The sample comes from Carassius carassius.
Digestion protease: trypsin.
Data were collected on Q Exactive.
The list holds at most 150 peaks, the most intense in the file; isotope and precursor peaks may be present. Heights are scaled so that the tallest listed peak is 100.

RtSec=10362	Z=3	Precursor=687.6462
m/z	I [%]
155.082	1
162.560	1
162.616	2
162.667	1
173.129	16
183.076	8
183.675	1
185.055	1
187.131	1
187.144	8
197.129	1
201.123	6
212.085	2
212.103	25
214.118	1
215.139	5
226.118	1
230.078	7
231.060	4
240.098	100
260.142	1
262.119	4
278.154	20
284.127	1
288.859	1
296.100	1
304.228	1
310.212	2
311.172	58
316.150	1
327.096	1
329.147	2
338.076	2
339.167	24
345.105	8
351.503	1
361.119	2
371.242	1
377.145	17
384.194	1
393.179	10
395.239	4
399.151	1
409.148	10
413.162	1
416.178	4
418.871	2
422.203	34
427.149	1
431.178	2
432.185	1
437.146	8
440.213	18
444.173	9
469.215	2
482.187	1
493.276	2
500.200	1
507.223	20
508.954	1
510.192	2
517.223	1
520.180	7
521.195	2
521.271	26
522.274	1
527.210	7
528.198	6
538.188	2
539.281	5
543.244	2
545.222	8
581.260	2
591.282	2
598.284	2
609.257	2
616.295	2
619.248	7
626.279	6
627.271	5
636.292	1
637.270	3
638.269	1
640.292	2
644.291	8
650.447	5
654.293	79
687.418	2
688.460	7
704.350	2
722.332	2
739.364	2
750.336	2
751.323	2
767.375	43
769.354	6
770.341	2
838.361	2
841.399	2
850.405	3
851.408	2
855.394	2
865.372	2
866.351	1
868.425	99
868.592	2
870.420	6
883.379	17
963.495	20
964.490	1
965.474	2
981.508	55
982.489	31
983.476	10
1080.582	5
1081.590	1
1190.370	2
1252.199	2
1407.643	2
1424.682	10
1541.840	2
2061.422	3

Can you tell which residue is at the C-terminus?
That is lysine (K).

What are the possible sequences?
[Acetyl]-AS[Phospho]GVTVDDNVLTIFNDMK
P(correct): 0.99

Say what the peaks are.
278.154 y2
393.179 y3
507.223 y4
654.293 y5
767.375 y6
384.194 y6++
868.425 y7
981.508 y8
1080.582 y9
1424.682 y12
338.076 b3
437.146 b4
538.188 b5
1407.643 b13
260.142 y2-H2O
850.405 y7-H2O
963.495 y8-H2O
183.076 b2-H3PO4
240.098 b3-H3PO4
339.167 b4-H3PO4
440.213 b5-H3PO4
520.180 b5-H2O
539.281 b6-H3PO4
619.248 b6-H2O
883.379 b9-H3PO4
409.148 a4
173.129 internal-VT-CO
187.144 internal-LT-CO
197.129 internal-LT-H2O
201.123 internal-VT
214.118 internal-NV
215.139 internal-LT
230.078 internal-DN
231.060 internal-DD
262.119 internal-FN
316.150 internal-TVD
329.147 internal-DNV
345.105 internal-DDN
361.119 internal-NDM
377.145 internal-FND
431.178 internal-TVDD
444.173 internal-VDDN
432.185 internal-TVDD isotope
851.408 y7-H2O isotope
964.490 y8-H2O isotope
1081.590 y9 isotope

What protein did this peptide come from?
Cofilin-1 (cfl1, A0A6P6L9Z3, Carassius auratus), residues 2 to 19.

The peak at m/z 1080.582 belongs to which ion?
m/z 1080.582 is y9: the last 9 residues (VLTIFNDMK), charge 1+.

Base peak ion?
The signal at m/z 240.098 is annotated b3-H3PO4: the first 3 residues (ASG), charge 1+ after loss of phosphoric acid.